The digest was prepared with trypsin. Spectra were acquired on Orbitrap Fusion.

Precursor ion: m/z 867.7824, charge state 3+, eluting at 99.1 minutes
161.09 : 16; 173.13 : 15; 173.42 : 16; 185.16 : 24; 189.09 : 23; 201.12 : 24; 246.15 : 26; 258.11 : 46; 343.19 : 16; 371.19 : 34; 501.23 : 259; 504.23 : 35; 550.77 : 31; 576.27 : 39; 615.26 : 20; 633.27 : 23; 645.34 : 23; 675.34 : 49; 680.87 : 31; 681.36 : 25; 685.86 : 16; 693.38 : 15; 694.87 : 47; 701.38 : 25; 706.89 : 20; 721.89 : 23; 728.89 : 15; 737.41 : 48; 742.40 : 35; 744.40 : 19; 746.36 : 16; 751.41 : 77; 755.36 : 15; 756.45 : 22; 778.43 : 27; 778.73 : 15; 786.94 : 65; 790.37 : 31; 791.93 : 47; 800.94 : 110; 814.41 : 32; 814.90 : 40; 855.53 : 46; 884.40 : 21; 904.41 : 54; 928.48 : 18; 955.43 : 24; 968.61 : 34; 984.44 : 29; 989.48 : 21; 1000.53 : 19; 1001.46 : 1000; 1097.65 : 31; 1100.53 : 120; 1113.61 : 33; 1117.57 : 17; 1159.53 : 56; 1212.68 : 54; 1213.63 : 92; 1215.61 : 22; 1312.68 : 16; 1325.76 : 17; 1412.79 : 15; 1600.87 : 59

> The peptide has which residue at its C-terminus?
Arginine, i.e. R.

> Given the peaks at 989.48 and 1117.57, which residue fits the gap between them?
The gap equals 128.09 and corresponds to lysine (K), which has a residue mass of 128.09.

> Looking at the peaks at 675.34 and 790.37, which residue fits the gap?
The step is 115.03; aspartate (D) has residue mass 115.03 and matches it.

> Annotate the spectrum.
[(246.15, "y2 +AR"), (576.27, "y5 +SNE"), (675.34, "y6 +V"), (790.37, "y7 +D"), (904.41, "y8 +N"), (1001.46, "y9 +P"), (501.23, "y9++"), (1100.53, "y10 +V"), (550.77, "y10++"), (1312.68, "y12 +VL"), (928.48, "y17++"), (189.09, "b2 +TS"), (504.23, "b5 +SLD"), (633.27, "b6 +E"), (746.36, "b7 +L"), (989.48, "b9 +KD"), (1117.57, "b10 +K"), (645.34, "b12++ +AT"), (694.87, "b13++ +V"), (751.41, "b14++ +L"), (1600.87, "b15 +V"), (800.94, "b15++"), (984.44, "y9-NH3"), (258.11, "b3-H2O"), (371.19, "b4-H2O"), (615.26, "b6-H2O"), (685.86, "b13-H2O++"), (742.40, "b14-H2O++"), (791.93, "b15-H2O++"), (161.09, "a2"), (173.13, "internal-SL-CO"), (201.12, "internal-SL")]

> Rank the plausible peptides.
TSSLDELKDKATVLVPNDVSNEAR
Estimated confidence: confident, 99%
Other candidates: none found

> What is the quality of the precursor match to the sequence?
The error is -1.5 ppm, given a calculated m/z of 867.7837.

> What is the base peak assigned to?
m/z 1001.46: y9, the last 9 residues (PNDVSNEAR), charge 1+.

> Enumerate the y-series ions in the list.
y2, y5, y6, y7, y8, y9, y10, y12 and y17.

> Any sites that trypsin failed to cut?
Yes; the enzyme missed 2, after K8 and K10.